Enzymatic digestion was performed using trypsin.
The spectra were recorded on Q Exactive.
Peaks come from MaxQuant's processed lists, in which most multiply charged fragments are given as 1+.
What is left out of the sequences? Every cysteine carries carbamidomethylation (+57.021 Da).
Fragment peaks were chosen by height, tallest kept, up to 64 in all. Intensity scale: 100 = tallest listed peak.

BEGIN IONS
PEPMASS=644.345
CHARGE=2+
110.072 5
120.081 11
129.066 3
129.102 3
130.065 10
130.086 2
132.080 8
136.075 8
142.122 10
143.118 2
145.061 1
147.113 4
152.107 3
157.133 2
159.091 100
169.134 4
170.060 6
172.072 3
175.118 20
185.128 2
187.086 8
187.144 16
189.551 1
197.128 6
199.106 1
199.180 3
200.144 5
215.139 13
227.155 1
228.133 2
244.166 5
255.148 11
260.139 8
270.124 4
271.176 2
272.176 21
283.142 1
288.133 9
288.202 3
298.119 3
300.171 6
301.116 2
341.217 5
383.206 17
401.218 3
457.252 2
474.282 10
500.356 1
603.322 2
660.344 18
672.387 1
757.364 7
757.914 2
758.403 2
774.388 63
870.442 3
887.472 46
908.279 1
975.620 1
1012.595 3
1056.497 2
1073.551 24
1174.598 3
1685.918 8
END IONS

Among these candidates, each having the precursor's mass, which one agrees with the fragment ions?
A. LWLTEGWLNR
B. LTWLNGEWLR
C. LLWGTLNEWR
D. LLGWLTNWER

B. Matches among the b and y ions: 4 for A, 11 for B, 2 for C and 2 for D.

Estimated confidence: 99%
Peak labels: [(159.091, "imm(W)"), (172.072, "internal NG"), (175.118, "y_1"), (187.144, "a_2"), (197.128, "b_2-H2O"), (215.139, "b_2"), (228.133, "internal LN"), (260.139, "internal TW-CO"), (270.124, "internal TW-H2O"), (271.176, "y_2-NH3"), (272.176, "internal WL-CO"), (288.133, "internal TW"), (288.202, "y_2"), (300.171, "internal WL"), (301.116, "internal NGE"), (383.206, "b_3-H2O"), (401.218, "b_3"), (457.252, "y_3-NH3"), (474.282, "y_3"), (603.322, "y_4"), (660.344, "y_5"), (757.364, "y_6-NH3"), (774.388, "y_6"), (870.442, "y_7-NH3"), (887.472, "y_7"), (1073.551, "y_8"), (1174.598, "y_9")]